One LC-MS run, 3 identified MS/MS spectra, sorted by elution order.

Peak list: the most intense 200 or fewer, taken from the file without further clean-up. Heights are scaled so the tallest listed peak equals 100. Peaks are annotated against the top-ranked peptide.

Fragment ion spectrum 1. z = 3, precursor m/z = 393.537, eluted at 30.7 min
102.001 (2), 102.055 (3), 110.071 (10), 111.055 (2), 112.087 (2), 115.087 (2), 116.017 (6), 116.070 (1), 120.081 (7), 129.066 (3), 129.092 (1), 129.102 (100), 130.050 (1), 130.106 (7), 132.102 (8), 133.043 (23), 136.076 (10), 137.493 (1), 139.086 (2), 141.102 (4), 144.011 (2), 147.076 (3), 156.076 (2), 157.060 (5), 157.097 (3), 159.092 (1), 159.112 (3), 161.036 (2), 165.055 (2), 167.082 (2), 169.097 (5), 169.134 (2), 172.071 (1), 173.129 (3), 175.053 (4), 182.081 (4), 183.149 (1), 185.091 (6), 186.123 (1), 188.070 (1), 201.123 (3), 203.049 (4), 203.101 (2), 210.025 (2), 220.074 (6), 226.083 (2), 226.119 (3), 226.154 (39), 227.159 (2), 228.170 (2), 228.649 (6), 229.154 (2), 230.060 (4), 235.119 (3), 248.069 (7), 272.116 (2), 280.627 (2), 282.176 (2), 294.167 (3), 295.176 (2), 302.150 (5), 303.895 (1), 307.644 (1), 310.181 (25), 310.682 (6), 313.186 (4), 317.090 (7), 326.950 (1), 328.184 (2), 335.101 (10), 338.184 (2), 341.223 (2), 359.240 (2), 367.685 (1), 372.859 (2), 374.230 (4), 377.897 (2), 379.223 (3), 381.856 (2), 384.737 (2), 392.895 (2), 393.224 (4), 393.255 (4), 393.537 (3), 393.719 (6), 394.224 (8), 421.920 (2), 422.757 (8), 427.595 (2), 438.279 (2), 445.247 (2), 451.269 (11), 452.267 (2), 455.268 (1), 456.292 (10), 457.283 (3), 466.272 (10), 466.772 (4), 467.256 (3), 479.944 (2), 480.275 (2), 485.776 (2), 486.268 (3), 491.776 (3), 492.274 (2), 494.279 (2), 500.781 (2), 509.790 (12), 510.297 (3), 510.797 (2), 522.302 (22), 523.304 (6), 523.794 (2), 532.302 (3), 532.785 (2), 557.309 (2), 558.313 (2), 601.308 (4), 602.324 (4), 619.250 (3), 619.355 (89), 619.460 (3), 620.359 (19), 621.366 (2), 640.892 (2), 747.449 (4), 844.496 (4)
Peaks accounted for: 112.087 imm(R-NH3) | 133.043 a1 | 136.076 imm(Y) | 141.102 int(PA-CO) | 157.097 int(SP-CO) | 167.082 int(SP-H2O) | 169.097 int(PA) | 182.081 y1 | 185.091 int(SP) | 220.074 a2 | 226.154 int(PK) | 227.159 int(PK) isotope | 230.060 b2-H2O | 248.069 b2 | 272.116 b5-NH3^2+ | 280.627 b5^2+ | 295.176 int(SPK-H2O) | 310.181 y5^2+ | 310.682 y5^2+ isotope | 313.186 int(SPK) | 317.090 b3-H2O | 335.101 b3 | 338.184 y2 | 374.230 y6^2+ | 393.537 p^3+ | 422.757 y7^2+ | 438.279 int(PALR) | 451.269 y3 | 466.272 y8^2+ | 466.772 y8^2+ isotope | 500.781 y9-H2O^2+ | 509.790 y9^2+ | 510.297 y9^2+ isotope | 510.797 y9^2+ 2nd isotope | 522.302 y4 | 523.304 y4 isotope | 602.324 y5-NH3 | 619.355 y5 | 620.359 y5 isotope | 621.366 y5 2nd isotope | 747.449 y6 | 844.496 y7
Suggested sequence: C[+57.0215]SSPKPALRY 0.99
Monoisotopic mass: 1177.5914 Da | Explained intensity: 53% | Protein match: Coatomer subunit gamma-2 (COPG2, Q9UBF2) | Position in protein: 296-305 | Organism: Homo sapiens

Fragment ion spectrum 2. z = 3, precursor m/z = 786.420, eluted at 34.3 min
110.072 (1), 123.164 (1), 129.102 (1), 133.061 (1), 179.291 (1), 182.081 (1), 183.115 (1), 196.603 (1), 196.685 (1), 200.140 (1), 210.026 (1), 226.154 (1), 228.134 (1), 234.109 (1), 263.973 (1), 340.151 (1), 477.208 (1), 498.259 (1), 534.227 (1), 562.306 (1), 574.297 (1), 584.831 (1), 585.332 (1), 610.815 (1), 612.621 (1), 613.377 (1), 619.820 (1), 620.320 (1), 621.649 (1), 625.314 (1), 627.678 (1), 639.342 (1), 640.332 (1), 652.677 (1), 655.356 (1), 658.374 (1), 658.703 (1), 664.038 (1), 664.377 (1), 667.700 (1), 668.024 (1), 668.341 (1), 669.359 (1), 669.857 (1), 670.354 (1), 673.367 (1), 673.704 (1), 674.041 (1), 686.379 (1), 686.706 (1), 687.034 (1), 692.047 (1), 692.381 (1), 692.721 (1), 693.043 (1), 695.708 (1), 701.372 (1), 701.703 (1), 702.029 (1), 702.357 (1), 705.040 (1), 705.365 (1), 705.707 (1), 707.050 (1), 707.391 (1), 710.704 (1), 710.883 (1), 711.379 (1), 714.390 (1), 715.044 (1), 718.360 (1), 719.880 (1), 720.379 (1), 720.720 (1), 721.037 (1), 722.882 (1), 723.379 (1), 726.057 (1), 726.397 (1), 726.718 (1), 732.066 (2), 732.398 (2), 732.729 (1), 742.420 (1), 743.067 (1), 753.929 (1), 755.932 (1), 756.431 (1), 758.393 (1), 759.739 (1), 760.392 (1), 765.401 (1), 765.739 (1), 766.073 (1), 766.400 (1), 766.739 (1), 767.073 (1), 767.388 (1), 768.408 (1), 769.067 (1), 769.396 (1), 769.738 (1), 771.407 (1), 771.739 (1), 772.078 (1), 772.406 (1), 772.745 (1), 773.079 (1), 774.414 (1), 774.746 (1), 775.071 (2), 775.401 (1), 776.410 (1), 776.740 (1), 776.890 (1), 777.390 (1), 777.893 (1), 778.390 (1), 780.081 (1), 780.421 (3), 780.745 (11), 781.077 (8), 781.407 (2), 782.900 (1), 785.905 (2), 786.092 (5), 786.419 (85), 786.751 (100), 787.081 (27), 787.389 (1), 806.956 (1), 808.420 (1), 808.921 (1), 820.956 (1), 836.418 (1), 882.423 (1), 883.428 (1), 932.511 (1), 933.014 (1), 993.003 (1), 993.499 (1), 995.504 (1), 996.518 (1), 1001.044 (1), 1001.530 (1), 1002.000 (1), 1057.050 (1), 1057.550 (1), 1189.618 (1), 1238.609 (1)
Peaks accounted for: 110.072 imm(H) | 182.081 y1 | 200.140 a2 | 228.134 b2 | 340.151 y3 | 477.208 y4 | 534.227 y5 | 584.831 b10^2+ | 585.332 b10^2+ isotope | 613.377 b5 | 669.359 b12-NH3^2+ | 669.857 b12-NH3^2+ isotope | 670.354 b12-NH3^2+ 2nd isotope | 718.360 y7 | 722.882 y13^2+ | 723.379 y13^2+ isotope | 742.420 b6 | 755.932 b13^2+ | 756.431 b13^2+ isotope | 780.421 p-H2O^3+ | 780.745 p-NH3^3+ | 781.077 p-NH3^3+ isotope | 781.407 p-NH3^3+ 2nd isotope | 786.419 p^3+ | 786.751 p^3+ isotope | 787.081 p^3+ 2nd isotope | 808.420 y15^2+ | 808.921 y15^2+ isotope | 932.511 b17-NH3^2+ | 933.014 b17-NH3^2+ isotope | 993.003 y18-NH3^2+ | 993.499 y18-NH3^2+ isotope | 1001.044 b18-NH3^2+ | 1057.050 y19-NH3^2+ | 1057.550 y19-NH3^2+ isotope
Suggested sequence: NLKTREGNVRVSRELAGHTGY 0.99
Monoisotopic mass: 2356.2360 Da | Explained intensity: 84% | Protein match: Guanine nucleotide-binding protein G(I)/G(S)/G(T) subunit beta-1 (GNB1, P62873) | Position in protein: 125-145 | Organism: Homo sapiens

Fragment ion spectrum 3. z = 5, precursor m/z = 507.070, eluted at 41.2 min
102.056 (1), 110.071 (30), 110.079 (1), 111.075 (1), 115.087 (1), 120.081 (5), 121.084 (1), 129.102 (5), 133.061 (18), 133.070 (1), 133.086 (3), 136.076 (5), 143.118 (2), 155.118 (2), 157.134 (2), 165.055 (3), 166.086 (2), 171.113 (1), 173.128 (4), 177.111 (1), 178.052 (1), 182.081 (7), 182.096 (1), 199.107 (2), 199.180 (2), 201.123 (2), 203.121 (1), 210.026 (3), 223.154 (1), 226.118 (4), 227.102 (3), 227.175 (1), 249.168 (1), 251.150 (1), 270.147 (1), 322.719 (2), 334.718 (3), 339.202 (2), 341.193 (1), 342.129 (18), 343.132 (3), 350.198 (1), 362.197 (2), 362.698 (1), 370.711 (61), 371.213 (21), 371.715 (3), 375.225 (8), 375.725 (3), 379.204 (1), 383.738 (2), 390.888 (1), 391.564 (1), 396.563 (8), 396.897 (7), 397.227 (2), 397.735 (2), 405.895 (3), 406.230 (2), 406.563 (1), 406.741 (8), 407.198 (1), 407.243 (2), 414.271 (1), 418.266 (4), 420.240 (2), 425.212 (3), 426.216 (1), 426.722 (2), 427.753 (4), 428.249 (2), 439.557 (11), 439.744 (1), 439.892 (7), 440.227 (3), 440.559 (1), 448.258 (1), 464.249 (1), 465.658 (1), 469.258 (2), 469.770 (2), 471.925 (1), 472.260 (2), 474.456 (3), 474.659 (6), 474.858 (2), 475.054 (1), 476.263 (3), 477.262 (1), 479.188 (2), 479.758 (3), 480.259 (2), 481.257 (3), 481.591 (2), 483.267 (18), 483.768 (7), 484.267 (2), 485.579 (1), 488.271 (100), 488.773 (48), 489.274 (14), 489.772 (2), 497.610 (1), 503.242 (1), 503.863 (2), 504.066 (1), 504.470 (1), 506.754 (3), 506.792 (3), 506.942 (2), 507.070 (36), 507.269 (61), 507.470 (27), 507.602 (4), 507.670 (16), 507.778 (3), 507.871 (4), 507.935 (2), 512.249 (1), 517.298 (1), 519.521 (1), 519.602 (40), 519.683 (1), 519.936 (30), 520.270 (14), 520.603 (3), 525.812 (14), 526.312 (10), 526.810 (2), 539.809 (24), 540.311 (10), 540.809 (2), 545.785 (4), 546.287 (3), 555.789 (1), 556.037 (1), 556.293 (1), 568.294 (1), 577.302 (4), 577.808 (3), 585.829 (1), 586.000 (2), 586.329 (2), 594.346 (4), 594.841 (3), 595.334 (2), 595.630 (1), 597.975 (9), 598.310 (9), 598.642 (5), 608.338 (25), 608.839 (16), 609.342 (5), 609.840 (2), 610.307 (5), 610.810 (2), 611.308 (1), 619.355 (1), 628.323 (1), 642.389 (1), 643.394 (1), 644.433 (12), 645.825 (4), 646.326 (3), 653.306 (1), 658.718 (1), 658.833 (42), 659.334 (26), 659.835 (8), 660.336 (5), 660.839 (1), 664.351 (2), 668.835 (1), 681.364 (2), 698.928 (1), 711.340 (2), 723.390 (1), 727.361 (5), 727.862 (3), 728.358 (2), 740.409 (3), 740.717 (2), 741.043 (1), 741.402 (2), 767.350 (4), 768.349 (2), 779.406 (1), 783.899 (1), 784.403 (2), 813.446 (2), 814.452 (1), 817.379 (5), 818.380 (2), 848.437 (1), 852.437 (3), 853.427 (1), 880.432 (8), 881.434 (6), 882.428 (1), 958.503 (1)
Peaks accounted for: 102.056 imm(E) | 110.071 imm(H) | 111.075 imm(H) isotope | 136.076 imm(Y) | 182.081 y1 | 199.107 int(PE-CO) | 223.154 int(LH-CO) | 226.118 int(PQ) | 227.102 int(PE) | 249.168 b4^2+ | 251.150 int(LH) | 339.202 int(PQL) | 342.129 int(PED) | 343.132 int(PED) isotope | 362.197 b6-NH3^2+ | 362.698 b6-NH3^2+ isotope | 370.711 b6^2+ | 371.213 b6^2+ isotope | 371.715 b6^2+ 2nd isotope | 375.225 y6^2+ | 375.725 y6^2+ isotope | 405.895 b10^3+ | 406.230 b10^3+ isotope | 406.563 b10^3+ 2nd isotope | 439.557 y11^3+ | 439.744 y7^2+ | 439.892 y11^3+ isotope | 440.227 y11^3+ 2nd isotope | 440.559 y11^3+ 3rd isotope | 476.263 int(PQLH) | 477.262 int(PQLH) isotope | 479.188 int(HPED) | 479.758 y8-NH3^2+ | 480.259 y8-NH3^2+ isotope | 481.257 b12^3+ | 481.591 b12^3+ isotope | 483.267 b8^2+ | 483.768 b8^2+ isotope | 484.267 b8^2+ 2nd isotope | 488.271 y8^2+ | 488.773 y8^2+ isotope | 489.274 y8^2+ 2nd isotope | 489.772 y8^2+ 3rd isotope | 507.070 p^5+ | 507.269 p^5+ isotope | 507.470 p^5+ 2nd isotope | 507.670 p^5+ 3rd isotope | 519.602 b13^3+ | 519.936 b13^3+ isotope | 520.270 b13^3+ 2nd isotope | 520.603 b13^3+ 3rd isotope | 539.809 b9^2+ | 540.311 b9^2+ isotope | 540.809 b9^2+ 2nd isotope | 545.785 y9^2+ | 546.287 y9^2+ isotope | 597.975 y15^3+ | 598.310 y15^3+ isotope | 598.642 y15^3+ 2nd isotope | 608.338 b10^2+ | 608.839 b10^2+ isotope | 609.342 b10^2+ 2nd isotope | 609.840 b10^2+ 3rd isotope | 610.307 y10^2+ | 610.810 y10^2+ isotope | 611.308 y10^2+ 2nd isotope | 658.833 y11^2+ | 659.334 y11^2+ isotope | 659.835 y11^2+ 2nd isotope | 660.336 y11^2+ 3rd isotope | 723.390 b6-NH3 | 727.361 y12^2+ | 727.862 y12^2+ isotope | 728.358 y12^2+ 2nd isotope | 740.409 b6 | 783.899 y13^2+ | 784.403 y13^2+ isotope | 958.503 y8-NH3
Suggested sequence: RLARQDPQLHPEDPERRAAIY 0.90
Monoisotopic mass: 2530.3153 Da | Explained intensity: 73% | Protein match: Large ribosomal subunit protein bL28m (MRPL28, Q13084) | Position in protein: 168-188 | Organism: Homo sapiens

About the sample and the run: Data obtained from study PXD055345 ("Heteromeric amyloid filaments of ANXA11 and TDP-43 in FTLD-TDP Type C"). Sampled organism(s): Homo sapiens. Sample details: material: prefrontal cortex, sarkosyl-insoluble filament extract; clinical group: FTLD-TDP type C; extract: sarkosyl-insoluble, chymotrypsin digest; fraction: 3. enzyme=chymotrypsin. Instrument = Q Exactive Plus; fragmentation = HCD.